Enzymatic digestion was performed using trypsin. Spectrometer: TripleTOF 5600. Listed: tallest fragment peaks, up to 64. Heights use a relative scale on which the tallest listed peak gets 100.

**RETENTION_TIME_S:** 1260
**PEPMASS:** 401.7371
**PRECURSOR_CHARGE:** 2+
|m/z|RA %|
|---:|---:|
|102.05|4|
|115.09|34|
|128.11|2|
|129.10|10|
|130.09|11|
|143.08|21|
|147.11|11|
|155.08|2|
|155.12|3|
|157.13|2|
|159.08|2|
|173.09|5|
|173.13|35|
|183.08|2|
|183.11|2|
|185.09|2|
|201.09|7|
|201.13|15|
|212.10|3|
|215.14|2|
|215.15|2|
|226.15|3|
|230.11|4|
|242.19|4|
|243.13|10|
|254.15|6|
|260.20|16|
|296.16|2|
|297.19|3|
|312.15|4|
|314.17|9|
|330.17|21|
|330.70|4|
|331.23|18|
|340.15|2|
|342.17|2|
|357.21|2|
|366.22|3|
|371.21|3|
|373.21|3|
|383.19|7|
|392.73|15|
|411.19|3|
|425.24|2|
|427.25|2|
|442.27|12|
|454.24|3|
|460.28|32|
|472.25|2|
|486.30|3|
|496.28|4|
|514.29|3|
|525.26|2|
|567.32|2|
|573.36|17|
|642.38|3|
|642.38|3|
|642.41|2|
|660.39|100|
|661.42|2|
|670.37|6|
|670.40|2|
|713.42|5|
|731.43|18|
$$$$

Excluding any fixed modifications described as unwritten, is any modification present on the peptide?
No, none.

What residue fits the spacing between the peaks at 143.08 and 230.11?
The peaks are 87.03 apart, matching serine (S) with residue mass 87.03.

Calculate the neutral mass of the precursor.
Taking the proton mass 1.00728 off the m/z and then multiplying by 2 gives 801.460 Da.

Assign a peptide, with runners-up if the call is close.
#1 AASIEALK: 99%

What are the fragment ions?
| m/z | ion |
|---|---|
| 102.05 | E immonium |
| 115.09 | a2 |
| 129.10 | y1-H2O |
| 130.09 | y1-NH3 |
| 143.08 | b2 |
| 147.11 | y1 |
| 159.08 | internal AS |
| 173.09 | internal EA-CO |
| 173.13 | internal SI-CO |
| 183.08 | internal EA-H2O |
| 183.11 | internal SI-H2O |
| 201.09 | internal EA |
| 201.13 | internal SI |
| 212.10 | b3-H2O |
| 230.11 | b3 |
| 242.19 | y2-H2O |
| 243.13 | internal IE |
| 260.20 | y2 |
| 296.16 | internal IEA-H2O |
| 312.15 | internal SIE-H2O |
| 314.17 | internal IEA |
| 330.17 | internal SIE |
| 330.70 | y6++ |
| 331.23 | y3 |
| 357.21 | y7-H2O++ |
| 366.22 | y7++ |
| 392.73 | p-H2O++ |
| 442.27 | y4-H2O |
| 454.24 | b5-H2O |
| 460.28 | y4 |
| 525.26 | b6-H2O |
| 573.36 | y5 |
| 642.38 | y6-H2O |
| 660.39 | y6 |
| 713.42 | y7-H2O |
| 731.43 | y7 |

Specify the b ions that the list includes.
b2 and b3.